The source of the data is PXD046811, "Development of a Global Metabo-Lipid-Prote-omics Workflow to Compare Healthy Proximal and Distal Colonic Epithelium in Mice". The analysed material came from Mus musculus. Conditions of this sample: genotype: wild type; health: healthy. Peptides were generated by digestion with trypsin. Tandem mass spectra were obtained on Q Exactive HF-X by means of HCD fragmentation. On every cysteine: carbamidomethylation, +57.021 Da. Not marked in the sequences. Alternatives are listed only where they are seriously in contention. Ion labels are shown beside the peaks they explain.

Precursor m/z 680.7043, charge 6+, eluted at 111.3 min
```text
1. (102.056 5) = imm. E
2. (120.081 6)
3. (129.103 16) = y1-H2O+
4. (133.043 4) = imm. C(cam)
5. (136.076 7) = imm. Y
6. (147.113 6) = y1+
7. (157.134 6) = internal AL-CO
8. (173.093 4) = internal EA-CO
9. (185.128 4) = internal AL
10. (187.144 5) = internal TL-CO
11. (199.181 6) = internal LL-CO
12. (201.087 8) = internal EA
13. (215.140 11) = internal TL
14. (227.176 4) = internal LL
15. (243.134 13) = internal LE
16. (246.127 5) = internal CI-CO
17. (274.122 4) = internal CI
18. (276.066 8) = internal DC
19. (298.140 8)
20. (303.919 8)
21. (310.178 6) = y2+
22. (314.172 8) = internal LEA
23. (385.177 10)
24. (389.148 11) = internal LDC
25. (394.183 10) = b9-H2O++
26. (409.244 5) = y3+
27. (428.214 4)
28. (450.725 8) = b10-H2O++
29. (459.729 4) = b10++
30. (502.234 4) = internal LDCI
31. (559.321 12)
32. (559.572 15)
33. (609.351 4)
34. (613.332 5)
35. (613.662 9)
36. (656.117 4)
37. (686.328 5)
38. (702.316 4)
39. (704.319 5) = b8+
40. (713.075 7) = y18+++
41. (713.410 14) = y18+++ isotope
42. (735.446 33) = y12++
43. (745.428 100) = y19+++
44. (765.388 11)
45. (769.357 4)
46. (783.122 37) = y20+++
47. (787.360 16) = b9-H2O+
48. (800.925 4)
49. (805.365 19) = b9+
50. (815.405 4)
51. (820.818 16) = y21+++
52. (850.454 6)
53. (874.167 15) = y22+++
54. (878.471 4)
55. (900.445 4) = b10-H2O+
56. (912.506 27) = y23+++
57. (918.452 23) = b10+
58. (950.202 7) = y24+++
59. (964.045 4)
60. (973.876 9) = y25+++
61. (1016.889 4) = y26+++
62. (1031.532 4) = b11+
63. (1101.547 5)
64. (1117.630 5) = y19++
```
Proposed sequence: KDGSASGTTLLEALDCILPPTRPTDKPLRLPLQDVYK
Probability: 0.90
Lower-ranked matches: none close
Modifications: only the fixed ones
Formula: C180H300N48O57S
Calculated monoisotopic mass: 4078.1773 Da
Precursor mass error: +1.2 ppm
Share of listed intensity explained: 80%
Organism: Mus musculus
Order not shown by the fragments: K1-T8, P20-D25, K26-D34